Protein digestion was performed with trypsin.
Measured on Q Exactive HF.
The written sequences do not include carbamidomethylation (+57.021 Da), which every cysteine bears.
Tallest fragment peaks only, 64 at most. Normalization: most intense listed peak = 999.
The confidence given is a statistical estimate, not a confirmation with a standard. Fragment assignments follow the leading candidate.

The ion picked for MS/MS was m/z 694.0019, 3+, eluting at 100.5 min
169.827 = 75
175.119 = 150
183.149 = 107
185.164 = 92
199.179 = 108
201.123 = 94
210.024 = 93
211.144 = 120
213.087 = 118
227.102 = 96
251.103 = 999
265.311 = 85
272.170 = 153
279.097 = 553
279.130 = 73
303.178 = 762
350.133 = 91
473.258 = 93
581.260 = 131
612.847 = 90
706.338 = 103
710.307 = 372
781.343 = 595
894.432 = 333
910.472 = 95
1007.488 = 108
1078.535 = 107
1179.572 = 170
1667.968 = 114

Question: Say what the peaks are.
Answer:
| m/z | ion |
|---|---|
| 175.119 | y1 |
| 213.087 | int. PD |
| 227.102 | int. PE |
| 251.103 | a2 |
| 279.097 | b2 |
| 303.178 | y2 |
| 350.133 | b3 |
| 581.260 | y4 |
| 710.307 | y5 |
| 781.343 | y6 |
| 894.432 | y7 |
| 1078.535 | y9 |
| 1179.572 | y10 |

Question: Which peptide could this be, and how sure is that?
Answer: DYAPDPELTALLAEYDQR
Certainty: confident, 99%

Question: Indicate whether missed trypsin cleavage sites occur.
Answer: Missed cleavages: none.

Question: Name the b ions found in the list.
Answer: b2 and b3.

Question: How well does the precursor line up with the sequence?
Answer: The error is +2.0 ppm, given a calculated m/z of 694.0005.